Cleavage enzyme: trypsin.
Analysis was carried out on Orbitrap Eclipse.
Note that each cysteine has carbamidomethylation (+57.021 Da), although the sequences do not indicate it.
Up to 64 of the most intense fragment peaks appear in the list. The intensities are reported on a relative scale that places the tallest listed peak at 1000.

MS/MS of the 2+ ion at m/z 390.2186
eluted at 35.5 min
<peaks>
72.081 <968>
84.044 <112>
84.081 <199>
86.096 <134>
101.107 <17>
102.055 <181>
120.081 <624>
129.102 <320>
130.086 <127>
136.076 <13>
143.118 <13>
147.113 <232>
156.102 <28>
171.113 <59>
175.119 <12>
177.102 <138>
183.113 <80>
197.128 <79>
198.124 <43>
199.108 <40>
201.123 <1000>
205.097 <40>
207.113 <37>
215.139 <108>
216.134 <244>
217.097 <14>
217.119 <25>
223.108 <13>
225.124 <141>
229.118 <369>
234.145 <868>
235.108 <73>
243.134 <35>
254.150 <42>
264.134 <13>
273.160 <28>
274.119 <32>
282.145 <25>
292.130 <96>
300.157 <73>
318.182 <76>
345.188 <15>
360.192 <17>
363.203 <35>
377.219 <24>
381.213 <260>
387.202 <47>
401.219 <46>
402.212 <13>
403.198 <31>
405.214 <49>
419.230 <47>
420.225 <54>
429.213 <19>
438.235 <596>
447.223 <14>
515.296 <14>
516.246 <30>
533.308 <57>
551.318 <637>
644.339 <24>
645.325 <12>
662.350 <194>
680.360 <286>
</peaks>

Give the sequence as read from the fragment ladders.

The neutral mass calculated from the precursor m/z 390.2186 and charge 2+ is 778.423 Da.

Start at 19.018 (water plus a proton) and follow the y series from the C-terminus:
y1 147.113: +128.095 = K
y2 234.145: +87.032 = S
y3 381.213: +147.068 = F
y4 438.235: +57.022 = G
y5 551.318: +113.083 = L/I
y6 680.360: +129.042 = E
Taking the last y ion from MH+ leaves 99.07 = V

So the match is VELGFSK, and its mass works out to 778.423 Da. The mass differences alone cannot distinguish L from I.

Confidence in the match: 99%
Explained peaks: [(147.11, "y1"), (234.15, "y2"), (381.21, "y3"), (438.24, "y4"), (551.32, "y5"), (680.36, "y6"), (229.12, "b2"), (129.10, "y1-H2O"), (130.09, "y1-NH3"), (216.13, "y2-H2O"), (217.12, "y2-NH3"), (363.20, "y3-H2O"), (420.23, "y4-H2O"), (533.31, "y5-H2O"), (662.35, "y6-H2O"), (201.12, "a2"), (143.12, "LG-CO internal"), (171.11, "LG internal"), (177.10, "GF-CO internal"), (205.10, "GF internal"), (207.11, "FS-CO internal"), (215.14, "EL-CO internal"), (217.10, "FS-H2O internal"), (225.12, "EL-H2O internal"), (235.11, "FS internal"), (243.13, "EL internal"), (274.12, "GFS-H2O internal"), (282.15, "ELG-H2O internal"), (292.13, "GFS internal"), (300.16, "ELG internal"), (318.18, "LGF internal"), (405.21, "LGFS internal"), (447.22, "ELGF internal"), (72.08, "V immonium"), (84.04, "E-H2O immonium"), (84.08, "K-NH3 immonium"), (86.10, "L/I immonium"), (101.11, "K immonium"), (102.06, "E immonium"), (120.08, "F immonium")]